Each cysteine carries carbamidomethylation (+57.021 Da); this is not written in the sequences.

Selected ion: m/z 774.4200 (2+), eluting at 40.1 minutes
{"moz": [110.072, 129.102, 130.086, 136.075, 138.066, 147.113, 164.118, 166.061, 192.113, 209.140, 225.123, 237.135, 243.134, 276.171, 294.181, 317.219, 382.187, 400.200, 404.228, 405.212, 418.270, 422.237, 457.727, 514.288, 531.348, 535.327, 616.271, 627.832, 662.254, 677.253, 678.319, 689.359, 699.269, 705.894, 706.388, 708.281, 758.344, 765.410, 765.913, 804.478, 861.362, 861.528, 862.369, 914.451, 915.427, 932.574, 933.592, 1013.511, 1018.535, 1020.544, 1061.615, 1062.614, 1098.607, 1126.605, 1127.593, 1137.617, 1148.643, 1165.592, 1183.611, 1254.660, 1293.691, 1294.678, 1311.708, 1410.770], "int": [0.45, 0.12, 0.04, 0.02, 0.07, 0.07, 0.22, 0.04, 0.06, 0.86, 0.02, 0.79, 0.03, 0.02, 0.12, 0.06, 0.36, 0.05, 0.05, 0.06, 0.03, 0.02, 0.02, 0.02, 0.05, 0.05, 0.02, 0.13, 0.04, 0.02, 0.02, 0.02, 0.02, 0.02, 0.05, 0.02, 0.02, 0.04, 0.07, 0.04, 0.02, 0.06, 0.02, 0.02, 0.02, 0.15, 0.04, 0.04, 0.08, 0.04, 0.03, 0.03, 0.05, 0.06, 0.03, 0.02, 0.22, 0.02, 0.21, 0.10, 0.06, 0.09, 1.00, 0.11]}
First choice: HVYSEAARVLQFK (99%)
Molecular formula: C71H110N20O19
Calculated monoisotopic mass: 1546.8256 Da
Matched intensity: 80%
Bond coverage: 12 of 12
Measured neutral mass: 1546.825 Da
Labelled peaks: 110.072 is H immonium, 129.102 is y1-H2O, 130.086 is y1-NH3, 136.075 is Y immonium, 147.113 is y1, 209.140 is a2, 237.135 is b2, 276.171 is y2-H2O, 294.181 is y2, 382.187 is b3-H2O, 400.200 is b3, 404.228 is y3-H2O, 405.212 is y3-NH3, 422.237 is y3, 457.727 is b8(2+), 535.327 is y4, 616.271 is b5, 627.832 is b11(2+), 705.894 is y12(2+), 758.344 is b7, 765.410 is precursor-H2O(2+), 765.913 is precursor-NH3(2+), 861.528 is y7, 914.451 is b8, 932.574 is y8, 1013.511 is b9, 1061.615 is y9, 1062.614 is y9 iso1, 1098.607 is a10, 1126.605 is b10, 1148.643 is y10, 1254.660 is b11, 1293.691 is y11-H2O, 1294.678 is y11-NH3, 1311.708 is y11, 1410.770 is y12

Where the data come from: The sample originates from Homo sapiens. The peptides come from proteins digested with trypsin. Dissociation method: HCD.